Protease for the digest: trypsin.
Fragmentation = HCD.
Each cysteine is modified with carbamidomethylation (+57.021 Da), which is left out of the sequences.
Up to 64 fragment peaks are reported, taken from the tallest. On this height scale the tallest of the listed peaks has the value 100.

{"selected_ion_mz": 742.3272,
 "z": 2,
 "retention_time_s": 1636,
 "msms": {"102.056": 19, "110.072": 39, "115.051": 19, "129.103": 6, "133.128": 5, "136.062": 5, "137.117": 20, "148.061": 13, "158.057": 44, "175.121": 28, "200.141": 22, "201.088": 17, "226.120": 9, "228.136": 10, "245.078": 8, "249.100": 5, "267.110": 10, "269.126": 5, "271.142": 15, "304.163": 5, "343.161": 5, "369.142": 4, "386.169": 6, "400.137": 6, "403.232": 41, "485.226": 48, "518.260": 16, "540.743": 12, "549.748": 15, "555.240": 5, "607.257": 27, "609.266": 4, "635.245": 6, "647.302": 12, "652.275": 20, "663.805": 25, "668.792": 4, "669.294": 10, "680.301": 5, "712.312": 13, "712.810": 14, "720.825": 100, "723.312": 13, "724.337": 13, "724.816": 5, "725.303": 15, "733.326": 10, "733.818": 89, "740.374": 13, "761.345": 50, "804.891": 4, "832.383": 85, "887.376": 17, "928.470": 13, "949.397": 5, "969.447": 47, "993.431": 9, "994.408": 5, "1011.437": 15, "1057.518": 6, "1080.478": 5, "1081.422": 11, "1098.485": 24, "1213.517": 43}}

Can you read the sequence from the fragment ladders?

Precursor m/z 742.3272 at 2+ works out to 1482.640 Da neutral mass.

Take water plus a proton (19.018) as the start and read the y series from the C-terminus:
y1 175.121: +156.103 = R
y2 304.163: +129.042 = E
y3 403.232: +99.069 = V
y4 518.260: +115.028 = D
y5 647.302: +129.042 = E
y6 761.345: +114.043 = N
y7 832.383: +71.038 = A
y8 969.447: +137.064 = H
y9 1098.485: +129.038 = E
y10 1213.517: +115.032 = D
Going from the last y ion to the whole peptide (MH+): 270.13 = maybe N + R; order not shown

b ions, from the N-terminus, starting at a proton (1.007):
b1 158.057: +157.050 = N with the terminal +43.01
b2 271.142: +113.085 = L/I
b3 386.169: +115.027 = D
b5 652.275: +266.106 = maybe E + H; order not shown
b6 723.312: +71.037 = A
b ion 1081.422: +358.110 = a stretch of undetermined residues
Subtracting water and the last b ion from MH+: 384.21 = a stretch of undetermined residues

[Carbamyl]-NIDEHANEDVER matches; calculated mass 1482.634 Da. Caveat: nothing in these steps tells L from I.

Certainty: very strong
Interpreted peaks:
parent-NH3²⁺	733.818
y7	832.383
y6	761.345
y8²⁺	485.226
y8	969.447
b1	158.057
y10	1213.517
y3	403.232
immonium H	110.072
y1	175.121
y10²⁺	607.257
y11²⁺	663.805
y9	1098.485
b5	652.275
immonium E	102.056
y4	518.260
b2	271.142
y9²⁺	549.748
b6	723.312
y5	647.302
y9-H2O²⁺	540.743
b9	1081.422
int(EH)	267.110
parent-H2O²⁺	733.326
int(DE)	245.078
b3	386.169
b5-NH3	635.245
int(EH-H2O)	249.100
y2	304.163
y9-H2O	1080.478
b3-NH3	369.142